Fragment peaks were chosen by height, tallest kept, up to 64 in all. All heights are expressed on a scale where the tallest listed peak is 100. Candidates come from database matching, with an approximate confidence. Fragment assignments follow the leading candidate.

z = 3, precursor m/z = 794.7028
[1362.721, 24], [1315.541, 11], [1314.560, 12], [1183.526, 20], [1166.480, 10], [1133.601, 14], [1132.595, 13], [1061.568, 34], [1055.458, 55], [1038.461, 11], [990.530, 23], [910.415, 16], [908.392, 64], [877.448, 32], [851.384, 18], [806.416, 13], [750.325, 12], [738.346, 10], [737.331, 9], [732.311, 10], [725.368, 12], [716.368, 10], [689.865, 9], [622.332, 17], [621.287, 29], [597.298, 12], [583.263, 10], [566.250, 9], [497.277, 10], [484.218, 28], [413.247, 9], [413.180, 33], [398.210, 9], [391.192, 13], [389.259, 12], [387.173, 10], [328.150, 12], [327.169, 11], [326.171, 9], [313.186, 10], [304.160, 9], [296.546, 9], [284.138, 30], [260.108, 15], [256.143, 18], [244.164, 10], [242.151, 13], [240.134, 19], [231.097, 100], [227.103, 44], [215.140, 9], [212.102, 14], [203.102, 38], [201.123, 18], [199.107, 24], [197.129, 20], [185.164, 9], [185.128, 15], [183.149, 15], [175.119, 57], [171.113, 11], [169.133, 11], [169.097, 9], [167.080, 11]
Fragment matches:
ion	m/z
y1 +R	175.119
y2 +E	304.160
y3 +S	391.192
y5 +TE	621.287
y6 +E	750.325
y8 +GT	908.392
y9 +F	1055.458
y10 +Q	1183.526
y11 +M	1314.560
b2 +TE	231.097
y6-18	732.311
y10-18^2	583.263
b3-18	326.171
b6-18	738.346
a2	203.102
internal-ALQ	313.186
internal-PWE	413.180
internal-PWEA	484.218
internal-PWEAL	597.298
Matches:
#1 TEIPWEALQMQFGTETESER - 99%
Mods: none; Mass error: +0.9 ppm; Explained intensity: 44%; Bonds covered: 10 of 19; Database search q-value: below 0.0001; Protein: Replicase protein (repA, Q1LB00); Location: 302-321; Protein's organism: Cupriavidus metallidurans; Precursor neutral mass: 2381.087 Da; Residues whose order the peaks leave open: T1-E2, I3-Q9, G13-T14, T16-E17

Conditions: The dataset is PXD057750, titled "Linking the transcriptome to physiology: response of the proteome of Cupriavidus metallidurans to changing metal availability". In terms of species, the sample is from Cupriavidus metallidurans CH34. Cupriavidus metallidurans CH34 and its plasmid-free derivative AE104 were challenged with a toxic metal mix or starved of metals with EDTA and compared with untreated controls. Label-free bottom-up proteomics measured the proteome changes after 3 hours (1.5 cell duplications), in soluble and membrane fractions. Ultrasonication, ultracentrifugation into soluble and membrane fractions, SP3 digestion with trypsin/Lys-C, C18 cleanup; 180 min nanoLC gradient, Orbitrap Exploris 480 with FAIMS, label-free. Sample conditions: medium: Tris-buffered mineral salt medium with sodium gluconate. The sample was digested using trypsin. Instrument = Orbitrap Exploris 480; fragmentation = HCD.